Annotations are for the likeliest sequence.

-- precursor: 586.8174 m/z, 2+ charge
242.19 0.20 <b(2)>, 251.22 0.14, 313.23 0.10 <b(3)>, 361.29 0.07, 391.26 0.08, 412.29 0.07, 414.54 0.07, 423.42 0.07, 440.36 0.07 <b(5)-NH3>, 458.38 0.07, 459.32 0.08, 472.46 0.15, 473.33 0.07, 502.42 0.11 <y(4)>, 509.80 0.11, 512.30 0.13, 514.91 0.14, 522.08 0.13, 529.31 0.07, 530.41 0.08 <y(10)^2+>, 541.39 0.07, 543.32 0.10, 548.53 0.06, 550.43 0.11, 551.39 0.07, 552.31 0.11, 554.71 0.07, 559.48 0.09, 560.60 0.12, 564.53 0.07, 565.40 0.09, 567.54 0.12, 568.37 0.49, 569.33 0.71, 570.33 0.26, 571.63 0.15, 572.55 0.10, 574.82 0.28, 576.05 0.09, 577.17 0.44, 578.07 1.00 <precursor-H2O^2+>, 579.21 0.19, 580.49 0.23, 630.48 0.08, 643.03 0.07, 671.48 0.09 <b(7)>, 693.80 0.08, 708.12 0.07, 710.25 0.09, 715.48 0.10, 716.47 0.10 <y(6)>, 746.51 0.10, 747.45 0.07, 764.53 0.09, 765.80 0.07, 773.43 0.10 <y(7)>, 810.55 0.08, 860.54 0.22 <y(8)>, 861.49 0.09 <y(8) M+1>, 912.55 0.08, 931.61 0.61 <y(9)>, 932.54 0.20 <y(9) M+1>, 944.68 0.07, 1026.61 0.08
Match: LQASGDVLVDR [99%]
Modified residues: none; Chemical formula: C49H85N15O18; Precursor error: +0.5 ppm; Share of listed intensity explained: 31%; Cleavages seen: 6 of 10; From protein: Collectin-12 (COLEC12, A0A3Q2HGB8); Taxon: Equus caballus; Measured neutral mass: 1171.620 Da; Order not shown by the fragments: D6-V7, L8-R11

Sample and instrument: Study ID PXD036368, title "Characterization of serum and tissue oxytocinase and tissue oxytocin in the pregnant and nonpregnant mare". The sample material stems from Equus caballus. The study characterizes oxytocinase (LNPEP) and oxytocin (OXT) in mares across reproductive states and tissues. For LC-MS/MS, SDS-PAGE gel bands at the expected molecular weights of LNPEP (about 115-150 kDa) and OXT (about 10-17 kDa) were excised from equine tissue extracts to confirm protein identity. Tissue homogenized in RIPA buffer, SDS-PAGE, gel bands excised, in-gel trypsin digestion; nanoLC on PepMap C18 with a 60 min gradient, Orbitrap Fusion positive mode, DDA with CID ion-trap MS/MS. Digestion of the proteins employed trypsin. These spectra were measured on Orbitrap Fusion. Fragment tolerance: 0.5 m/z.